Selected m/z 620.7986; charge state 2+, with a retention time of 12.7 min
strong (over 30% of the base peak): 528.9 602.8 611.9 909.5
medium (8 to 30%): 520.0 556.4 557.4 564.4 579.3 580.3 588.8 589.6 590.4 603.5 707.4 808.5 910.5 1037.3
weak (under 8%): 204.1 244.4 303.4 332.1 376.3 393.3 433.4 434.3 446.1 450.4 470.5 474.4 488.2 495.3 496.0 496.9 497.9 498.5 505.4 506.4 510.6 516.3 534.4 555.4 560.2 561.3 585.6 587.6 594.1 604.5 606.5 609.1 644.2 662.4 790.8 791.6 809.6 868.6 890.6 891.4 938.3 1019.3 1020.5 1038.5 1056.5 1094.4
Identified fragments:
ion	m/z
y2 +GK	204.1
y3 +V	303.4
y4 +M(ox)	450.4
y5 +E	579.3
y6 +Q	707.4
y7 +T	808.5
y8 +T	909.5
y9 +M(ox)	1056.5
y9^2	528.9
y10^2 +A	564.4
b3 +IAM(ox)	332.1
b5 +TT	534.4
b6 +Q	662.4
b8 +EM(ox)	938.3
b9 +V	1037.3
b10 +G	1094.4
y8-H2O	891.4
y9-H2O^2	520.0
b5-H2O	516.3
b9-H2O	1019.3
prec-H2O^2	611.9
y7 M+1	809.6
y8 M+1	910.5
Best match: IAM(ox)TTQEM(ox)VGK
How sure: very high
Could also be: none in contention
PTMs: oxidation on M3 and oxidation on M8 | Elemental formula: C50H89N13O19S2 | Calculated mass: 1239.5839 Da | Precursor mass error: -1.0 ppm | Bond coverage: 10 of 10 | Order not shown by the fragments: none

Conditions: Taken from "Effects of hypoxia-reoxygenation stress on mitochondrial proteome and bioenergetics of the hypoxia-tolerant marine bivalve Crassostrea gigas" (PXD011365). The origin of the sample is Magallana gigas. The sample: material: gill mitochondria. The proteins were cleaved with trypsin. MS2 fragmentation method: CID. MS2 resolution: low (0.5 m/z tolerance).